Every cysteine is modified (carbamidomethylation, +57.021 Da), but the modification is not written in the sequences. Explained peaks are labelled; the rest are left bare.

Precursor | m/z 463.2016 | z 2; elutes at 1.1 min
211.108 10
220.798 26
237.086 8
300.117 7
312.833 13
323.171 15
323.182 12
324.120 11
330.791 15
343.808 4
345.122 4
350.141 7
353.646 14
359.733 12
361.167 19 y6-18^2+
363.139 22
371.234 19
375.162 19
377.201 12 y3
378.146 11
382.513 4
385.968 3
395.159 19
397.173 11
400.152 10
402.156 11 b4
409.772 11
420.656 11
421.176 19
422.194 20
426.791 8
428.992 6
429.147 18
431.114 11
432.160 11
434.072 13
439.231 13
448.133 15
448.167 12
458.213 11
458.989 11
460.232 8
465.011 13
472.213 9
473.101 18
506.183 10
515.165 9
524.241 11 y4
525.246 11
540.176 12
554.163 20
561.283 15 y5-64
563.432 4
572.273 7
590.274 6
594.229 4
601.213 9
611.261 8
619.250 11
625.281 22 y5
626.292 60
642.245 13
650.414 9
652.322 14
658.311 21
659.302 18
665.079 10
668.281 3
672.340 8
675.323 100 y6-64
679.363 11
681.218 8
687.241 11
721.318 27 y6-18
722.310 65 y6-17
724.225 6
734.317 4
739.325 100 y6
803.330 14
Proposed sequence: GENTM[Oxidation]TEK
Confidence: secure, 98%
Other possibilities: -
Mods: oxidation on M5
Elemental formula: C35H60N10O17S
Calculated monoisotopic mass: 924.3859 Da
Matched intensity: 31%
Cleavages seen: 4 of 7
Order not shown by the fragments: G1-E2, T6-K8

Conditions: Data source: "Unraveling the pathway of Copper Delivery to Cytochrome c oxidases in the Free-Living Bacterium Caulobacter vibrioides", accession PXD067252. Organism(s): Caulobacter vibrioides NA1000. Experimental condition: strain: NA1000; material: whole cells. The peptides come from proteins digested with trypsin. The instrument used was timsTOF Pro.